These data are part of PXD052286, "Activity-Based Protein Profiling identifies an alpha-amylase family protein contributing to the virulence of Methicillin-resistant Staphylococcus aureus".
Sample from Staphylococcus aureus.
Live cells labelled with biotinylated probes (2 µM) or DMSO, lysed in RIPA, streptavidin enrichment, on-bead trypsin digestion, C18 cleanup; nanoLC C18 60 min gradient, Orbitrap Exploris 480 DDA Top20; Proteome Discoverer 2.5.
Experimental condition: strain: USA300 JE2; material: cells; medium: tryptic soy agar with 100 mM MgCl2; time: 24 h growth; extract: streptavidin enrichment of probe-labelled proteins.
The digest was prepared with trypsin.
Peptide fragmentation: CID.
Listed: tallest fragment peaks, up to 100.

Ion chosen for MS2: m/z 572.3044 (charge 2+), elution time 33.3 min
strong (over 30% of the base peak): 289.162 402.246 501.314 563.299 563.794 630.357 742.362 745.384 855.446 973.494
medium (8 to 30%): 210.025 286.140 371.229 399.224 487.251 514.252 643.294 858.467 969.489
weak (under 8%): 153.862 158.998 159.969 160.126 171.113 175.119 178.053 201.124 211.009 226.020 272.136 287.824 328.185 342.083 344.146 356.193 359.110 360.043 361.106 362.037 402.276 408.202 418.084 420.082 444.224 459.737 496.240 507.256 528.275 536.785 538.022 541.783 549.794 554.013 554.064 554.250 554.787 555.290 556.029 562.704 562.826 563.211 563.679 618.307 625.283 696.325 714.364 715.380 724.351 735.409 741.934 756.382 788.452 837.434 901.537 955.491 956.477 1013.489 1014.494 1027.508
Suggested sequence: AVDLDEVLNR
Assignment confidence: 0.99
Lower-ranked matches: nothing close
Theoretical neutral mass: 1142.5932 Da | Error: +1.0 ppm | Bonds covered: 9 of 9 | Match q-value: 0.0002 | Source protein: Probable manganese-dependent inorganic pyrophosphatase (ppaC, P65752) | Protein positions: 221-230 | Species: Staphylococcus aureus | Order taken from the database: none
Fragment annotation:
175.119 y(1)
289.162 y(2)
402.246 y(3)
501.314 y(4)
630.357 y(5)
745.384 y(6)
858.467 y(7)
973.494 y(8)
487.251 y(8)^2
536.785 y(9)^2
171.113 b(2)
286.140 b(3)
399.224 b(4)
514.252 b(5)
643.294 b(6)
742.362 b(7)
855.446 b(8)
969.489 b(9)
272.136 y(2)-NH3
955.491 y(8)-H2O
956.477 y(8)-NH3
528.275 y(9)-NH3^2
496.240 b(5)-H2O
625.283 b(6)-H2O
724.351 b(7)-H2O
837.434 b(8)-H2O
371.229 a(4)
714.364 a(7)
563.299 parent-H2O^2
563.794 parent-NH3^2
328.185 int VDL
344.146 int DLD